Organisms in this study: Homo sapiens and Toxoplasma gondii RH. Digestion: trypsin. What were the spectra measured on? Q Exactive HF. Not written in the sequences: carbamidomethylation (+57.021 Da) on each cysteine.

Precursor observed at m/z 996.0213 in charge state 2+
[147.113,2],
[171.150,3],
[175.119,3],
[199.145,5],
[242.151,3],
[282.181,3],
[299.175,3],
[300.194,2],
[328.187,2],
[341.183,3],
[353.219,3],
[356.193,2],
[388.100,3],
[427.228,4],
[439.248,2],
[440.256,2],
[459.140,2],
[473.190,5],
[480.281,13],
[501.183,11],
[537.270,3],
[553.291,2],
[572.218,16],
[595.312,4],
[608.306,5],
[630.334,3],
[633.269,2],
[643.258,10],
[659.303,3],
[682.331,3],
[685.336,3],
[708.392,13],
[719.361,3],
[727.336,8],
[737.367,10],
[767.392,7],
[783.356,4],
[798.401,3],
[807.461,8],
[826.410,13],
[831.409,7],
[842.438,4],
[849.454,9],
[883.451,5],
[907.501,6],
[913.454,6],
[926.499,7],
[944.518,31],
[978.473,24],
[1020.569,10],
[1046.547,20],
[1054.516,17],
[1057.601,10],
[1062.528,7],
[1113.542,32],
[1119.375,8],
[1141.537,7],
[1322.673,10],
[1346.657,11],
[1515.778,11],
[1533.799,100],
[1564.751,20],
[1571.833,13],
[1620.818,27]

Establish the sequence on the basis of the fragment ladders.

Neutral precursor mass: 1990.028 Da, from m/z 996.0213 at charge 2+.

y series read C-terminus first; origin at water plus a proton (19.018):
y1 147.113: +128.095 = K
y? 480.281: +333.168 = a gap (residues unknown)
y? 595.312: +115.031 = D
y? 708.392: +113.080 = L/I
y? 807.461: +99.069 = V
y? 944.518: +137.057 = H
y? 1057.601: +113.083 = L/I
y? 1533.799: +476.198 = a gap (residues unknown)
y? 1620.818: +87.019 = S
MH+ minus the last y ion: 370.22 = a gap (residues unknown)

Reading from the N-terminal end, the b series starts at a proton (1.007):
b2 199.145: +198.138 = perhaps V + V
b3 300.194: +101.049 = T

From b 300.194, y 1620.818 and the neutral mass: 71.03 = A

Combined: [198.138 Da]TAS[476.198 Da]LHVLD[333.168 Da]K. These steps give only the mass of each gap. Mass does not tell L from I, so L stands for either.

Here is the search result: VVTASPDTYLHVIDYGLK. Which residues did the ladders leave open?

VV weighs 198.137, for the gap of 198.138.
PDTY weighs 476.191, for the gap of 476.198.
YGL weighs 333.169, for the gap of 333.168.
Its calculated mass is 1990.041 Da, and the precursor gives 1990.028.

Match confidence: 0.90
Identified fragments: 147.113 [y1], 480.281 [y4], 595.312 [y5], 708.392 [y6], 807.461 [y7], 944.518 [y8], 1057.601 [y9], 1533.799 [y13], 767.392 [y13(2+)], 1620.818 [y14], 199.145 [b2], 300.194 [b3], 926.499 [y8-H2O], 1515.778 [y13-H2O], 282.181 [b3-H2O], 353.219 [b4-H2O], 440.256 [b5-H2O], 171.150 [a2], 328.187 [internal VID], 727.336 [internal PDTYLH]